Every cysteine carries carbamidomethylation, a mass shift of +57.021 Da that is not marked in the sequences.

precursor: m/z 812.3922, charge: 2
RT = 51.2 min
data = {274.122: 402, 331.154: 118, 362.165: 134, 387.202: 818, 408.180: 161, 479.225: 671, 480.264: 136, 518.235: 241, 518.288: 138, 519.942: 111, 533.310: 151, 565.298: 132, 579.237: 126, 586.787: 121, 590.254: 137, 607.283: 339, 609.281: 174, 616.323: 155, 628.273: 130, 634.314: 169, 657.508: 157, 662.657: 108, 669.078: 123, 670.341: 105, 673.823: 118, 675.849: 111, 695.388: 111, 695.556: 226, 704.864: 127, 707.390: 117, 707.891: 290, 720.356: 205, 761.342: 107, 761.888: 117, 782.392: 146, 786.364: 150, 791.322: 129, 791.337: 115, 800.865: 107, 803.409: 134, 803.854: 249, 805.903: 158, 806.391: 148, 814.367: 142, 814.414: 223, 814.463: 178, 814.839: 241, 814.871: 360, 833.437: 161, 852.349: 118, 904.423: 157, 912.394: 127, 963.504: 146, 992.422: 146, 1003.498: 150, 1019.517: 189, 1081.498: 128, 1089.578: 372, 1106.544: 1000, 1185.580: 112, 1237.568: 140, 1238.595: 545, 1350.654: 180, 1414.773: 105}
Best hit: LCLMSGEIIQMNSK
Confidence: 99%
Molecular formula: C67H118N18O22S3
Precursor error: -8.1 ppm
Intensity explained: 40%
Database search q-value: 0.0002
Order taken from the database: L1-C2, G6-E7, M11-K14
Explained peaks:
ion	m/z
b2	274.122
y3-NH3	331.154
b3	387.202
y4	479.225
b4	518.235
y5-NH3	590.254
y5	607.283
y12^2+	675.849
y6	720.356
b7	791.337
parent-H2O^2+	803.409
y7	833.437
b8	904.423
y9	1019.517
y10	1106.544
y11	1237.568
y12	1350.654

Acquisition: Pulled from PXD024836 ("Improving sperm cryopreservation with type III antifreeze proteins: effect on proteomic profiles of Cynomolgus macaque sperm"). Sample conditions: organism: Macaca fascicularis; material: sperm. The protease here was trypsin. The measurements were made on timsTOF Pro.